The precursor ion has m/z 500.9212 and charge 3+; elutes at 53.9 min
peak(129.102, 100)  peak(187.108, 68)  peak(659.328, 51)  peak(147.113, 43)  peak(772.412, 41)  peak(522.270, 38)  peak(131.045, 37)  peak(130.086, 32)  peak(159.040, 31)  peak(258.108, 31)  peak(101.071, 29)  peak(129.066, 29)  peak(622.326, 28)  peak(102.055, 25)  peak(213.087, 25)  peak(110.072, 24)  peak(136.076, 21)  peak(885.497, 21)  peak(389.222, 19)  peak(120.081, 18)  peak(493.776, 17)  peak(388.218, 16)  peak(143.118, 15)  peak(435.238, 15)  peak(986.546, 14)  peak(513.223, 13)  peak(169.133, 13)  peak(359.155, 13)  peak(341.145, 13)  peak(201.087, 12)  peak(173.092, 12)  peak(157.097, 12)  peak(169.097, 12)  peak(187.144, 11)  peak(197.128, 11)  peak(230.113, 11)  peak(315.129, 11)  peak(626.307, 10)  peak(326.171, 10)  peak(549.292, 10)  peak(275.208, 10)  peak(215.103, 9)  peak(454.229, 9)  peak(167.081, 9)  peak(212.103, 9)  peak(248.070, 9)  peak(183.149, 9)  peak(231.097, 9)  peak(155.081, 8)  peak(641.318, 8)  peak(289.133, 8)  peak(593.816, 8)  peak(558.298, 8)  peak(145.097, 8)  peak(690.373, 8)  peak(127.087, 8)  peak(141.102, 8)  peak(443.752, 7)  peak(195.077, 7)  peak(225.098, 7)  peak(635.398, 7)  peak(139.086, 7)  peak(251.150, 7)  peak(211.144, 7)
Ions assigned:
- 101.071: internal GA-CO
- 102.055: imm. E
- 110.072: imm. H
- 129.066: internal GA
- 129.102: y1-H2O
- 130.086: y1-NH3
- 131.045: a1
- 147.113: y1
- 157.097: internal VG
- 159.040: b1
- 173.092: internal AE-CO
- 201.087: internal AE
- 213.087: internal ET-H2O
- 225.098: internal HS
- 230.113: a2
- 231.097: internal ET
- 248.070: internal SC(cam)
- 251.150: internal LH
- 258.108: b2
- 275.208: y2
- 289.133: internal C(cam)K
- 315.129: b3
- 359.155: internal GAET
- 435.238: y3
- 493.776: y8++
- 513.223: internal HSC(cam)K
- 522.270: y4
- 549.292: y9-H2O++
- 558.298: y9++
- 593.816: y10++
- 622.326: y11++
- 641.318: y5-H2O
- 659.328: y5
- 772.412: y6
- 885.497: y7
- 986.546: y8
Matches:
- (carb)-DVGAETLLHSC(cam)KK: 85%
- something unlisted: 15%
Mods: carbamylation on the N-terminus and carbamidomethylation on C11 | Molecular formula: C62H105N19O22S | Theoretical neutral mass: 1499.7402 Da | Mass error: +1.0 ppm | Share of listed intensity explained: 69% | Bonds covered: 12 of 12 | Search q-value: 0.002 | Protein: Cytosolic non-specific dipeptidase (Cndp2, Q9D1A2) | Protein positions: 290-302 | Organism: Mus musculus | Measured neutral mass: 1499.742 Da | Order taken from the database: none

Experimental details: Origin (species): Mus musculus. Recorded for this sample: fraction: SAX fraction pH 11. Protease: trypsin. Ion dissociation was performed by HCD.